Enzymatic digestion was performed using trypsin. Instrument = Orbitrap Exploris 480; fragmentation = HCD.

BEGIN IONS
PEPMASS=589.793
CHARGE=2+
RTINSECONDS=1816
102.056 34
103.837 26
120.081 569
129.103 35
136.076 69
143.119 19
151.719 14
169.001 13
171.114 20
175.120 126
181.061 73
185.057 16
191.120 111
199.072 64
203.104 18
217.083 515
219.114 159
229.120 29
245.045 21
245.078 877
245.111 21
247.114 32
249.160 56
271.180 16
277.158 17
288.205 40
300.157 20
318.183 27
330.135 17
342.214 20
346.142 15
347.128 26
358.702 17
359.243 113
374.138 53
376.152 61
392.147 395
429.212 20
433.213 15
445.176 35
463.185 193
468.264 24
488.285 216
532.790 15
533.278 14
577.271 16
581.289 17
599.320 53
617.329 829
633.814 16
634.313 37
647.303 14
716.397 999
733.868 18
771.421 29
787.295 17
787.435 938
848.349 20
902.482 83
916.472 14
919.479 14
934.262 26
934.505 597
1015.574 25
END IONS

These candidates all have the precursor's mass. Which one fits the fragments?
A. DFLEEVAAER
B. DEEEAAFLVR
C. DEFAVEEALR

DEFAVEEALR, candidate C. Compare the matched b and y ions: 2 for A, 3 for B and 12 for C.

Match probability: 99%
Peaks accounted for: 102.056: E immonium | 120.081: F immonium | 143.119: internal AV-CO | 171.114: internal AV | 175.120: y1 | 191.120: internal FA-CO | 217.083: a2 | 219.114: internal FA | 229.120: internal VE | 245.078: b2 | 271.180: y2-NH3 | 288.205: y2 | 300.157: internal AVE | 318.183: internal FAV | 342.214: y3-NH3 | 358.702: y6²⁺ | 359.243: y3 | 374.138: b3-H2O | 392.147: b3 | 445.176: b4-H2O | 463.185: b4 | 488.285: y4 | 599.320: y5-H2O | 617.329: y5 | 716.397: y6 | 787.435: y7 | 934.505: y8